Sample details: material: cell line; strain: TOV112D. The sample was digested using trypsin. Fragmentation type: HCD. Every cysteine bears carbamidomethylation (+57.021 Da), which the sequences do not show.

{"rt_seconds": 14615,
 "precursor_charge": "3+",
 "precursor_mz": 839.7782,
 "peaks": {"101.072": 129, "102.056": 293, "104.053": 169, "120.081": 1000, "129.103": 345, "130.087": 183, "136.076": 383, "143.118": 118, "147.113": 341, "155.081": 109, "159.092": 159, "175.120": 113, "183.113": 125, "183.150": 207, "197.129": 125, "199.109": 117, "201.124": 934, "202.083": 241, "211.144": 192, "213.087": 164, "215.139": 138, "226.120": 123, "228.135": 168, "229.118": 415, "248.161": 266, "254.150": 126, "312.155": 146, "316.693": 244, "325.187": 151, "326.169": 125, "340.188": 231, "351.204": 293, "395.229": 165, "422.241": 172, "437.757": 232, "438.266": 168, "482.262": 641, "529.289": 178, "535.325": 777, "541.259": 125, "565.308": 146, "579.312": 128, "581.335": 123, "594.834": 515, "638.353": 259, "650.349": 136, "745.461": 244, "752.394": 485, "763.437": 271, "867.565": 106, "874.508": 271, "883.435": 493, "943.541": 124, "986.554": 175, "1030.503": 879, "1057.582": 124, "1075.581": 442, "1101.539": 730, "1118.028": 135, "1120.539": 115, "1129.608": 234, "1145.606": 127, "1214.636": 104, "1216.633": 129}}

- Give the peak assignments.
  immonium F = 120.081, a2 = 201.124, y9 = 1030.503, internal PPGVAL = 535.325, y10 = 1101.539, y4 = 482.262, y8 = 883.435, y7 = 752.394, b2 = 229.118, y1-H2O = 129.103, y1 = 147.113, internal PPGV = 351.204, immonium E = 102.056, b8 = 763.437, y2 = 248.161, y6 = 638.353, internal SN = 202.083, internal PLE = 340.188, internal LP-CO = 183.150, internal LP = 211.144, y1-NH3 = 130.087, internal PPGVA = 422.241, immonium M = 104.053, internal NL = 228.135, y3 = 395.229, internal PGVA = 325.187, b7 = 650.349, b6 = 579.312, internal PGV = 254.150, b3 = 326.169, internal PLESN = 541.259, y5 = 581.335, internal PG = 155.081, y11 = 1214.636

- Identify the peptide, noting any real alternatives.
  DLPPGVALPLESNLAFMNGVSFTK
Chance of being right: 0.99
Next best: none found

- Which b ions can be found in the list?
  b2, b3, b6, b7 and b8.

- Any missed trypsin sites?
  It has none.